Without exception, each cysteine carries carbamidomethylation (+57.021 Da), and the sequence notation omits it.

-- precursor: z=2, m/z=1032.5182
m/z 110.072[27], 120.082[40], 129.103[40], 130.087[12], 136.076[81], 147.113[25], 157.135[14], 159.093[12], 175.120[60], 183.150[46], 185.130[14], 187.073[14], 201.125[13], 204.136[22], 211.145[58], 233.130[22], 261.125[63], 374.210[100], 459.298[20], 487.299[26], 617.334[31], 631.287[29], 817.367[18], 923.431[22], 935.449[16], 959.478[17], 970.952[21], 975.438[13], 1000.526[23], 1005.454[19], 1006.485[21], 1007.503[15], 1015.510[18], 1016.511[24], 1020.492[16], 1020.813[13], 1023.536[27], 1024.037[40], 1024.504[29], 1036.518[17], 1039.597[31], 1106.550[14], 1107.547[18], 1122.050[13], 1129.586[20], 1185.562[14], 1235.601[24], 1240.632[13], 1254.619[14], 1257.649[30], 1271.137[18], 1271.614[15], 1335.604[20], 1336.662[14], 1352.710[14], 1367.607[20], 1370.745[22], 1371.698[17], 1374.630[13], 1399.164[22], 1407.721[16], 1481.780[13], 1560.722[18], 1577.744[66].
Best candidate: IPYLPITNFNQNW[Oxidation]QDGK
Est. probability: 0.35
Precursor neutral mass: 2063.022 Da
Peak identities: 374.210 b3, 136.076 immonium Y, 1577.744 y13, 211.145 b2, 183.150 a2, 120.082 immonium F, 129.103 y1-18, 631.287 y5-18, 487.299 b4, 147.113 y1, 204.136 y2, 1367.607 y11, 459.298 a4, 1005.454 y8, 1560.722 y13-17, 159.093 immonium W, 130.087 y1-17

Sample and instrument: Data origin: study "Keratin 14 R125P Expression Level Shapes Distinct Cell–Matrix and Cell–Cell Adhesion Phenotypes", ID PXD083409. Sample source (organism): Homo sapiens. Experimental condition: material: integrin adhesion complexes from keratinocytes; time: 72 h culture; extract: DTBP-crosslinked integrin adhesion complex isolation, in-gel trypsin digestion. Enzyme used for proteolysis: trypsin. These spectra were measured on Q Exactive HF.